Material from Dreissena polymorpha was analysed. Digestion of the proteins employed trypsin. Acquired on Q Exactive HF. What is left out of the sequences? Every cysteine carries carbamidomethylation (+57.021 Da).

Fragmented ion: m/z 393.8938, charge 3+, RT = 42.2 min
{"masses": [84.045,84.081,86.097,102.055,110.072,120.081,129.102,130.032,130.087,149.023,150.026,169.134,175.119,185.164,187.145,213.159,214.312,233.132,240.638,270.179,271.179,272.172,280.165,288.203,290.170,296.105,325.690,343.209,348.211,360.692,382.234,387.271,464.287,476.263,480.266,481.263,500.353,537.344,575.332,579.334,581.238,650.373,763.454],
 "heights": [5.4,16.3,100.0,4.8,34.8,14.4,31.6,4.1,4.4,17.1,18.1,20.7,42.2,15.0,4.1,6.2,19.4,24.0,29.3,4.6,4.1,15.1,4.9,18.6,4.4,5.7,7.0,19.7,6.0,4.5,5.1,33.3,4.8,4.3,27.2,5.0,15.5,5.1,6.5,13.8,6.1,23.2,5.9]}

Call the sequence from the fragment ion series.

For the precursor at m/z 393.8938 in charge state 3+, the neutral mass is 1178.660 Da.

y series, read from the C-terminus, beginning at water plus a proton (19.018):
y1 175.119: +156.101 = R
y2 272.172: +97.053 = P
y3 343.209: +71.037 = A
y4 480.266: +137.057 = H
y5 579.334: +99.068 = V
y6 650.373: +71.039 = A
y7 763.454: +113.081 = L/I
Step from the last y ion to MH+: 416.21 = a gap, not read here

From these steps alone: {416.21}LAVHAPR. L stands for leucine or isoleucine, which have the same mass.

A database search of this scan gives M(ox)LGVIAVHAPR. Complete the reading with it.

M(ox)LGV accounts for the 416.21 gap (calc. 416.209).
Whole peptide: calculated 1178.659 Da, measured 1178.660.

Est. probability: 0.99
What each peak is:
86.097,L/I immonium
110.072,H immonium
175.119,y1+
185.164,internal VI-CO
213.159,internal VI
233.132,a2+
240.638,y4++
270.179,internal LGV
272.172,y2+
290.170,y5++
325.690,y6++
343.209,y3+
382.234,y7++
480.266,y4+
579.334,y5+
650.373,y6+
763.454,y7+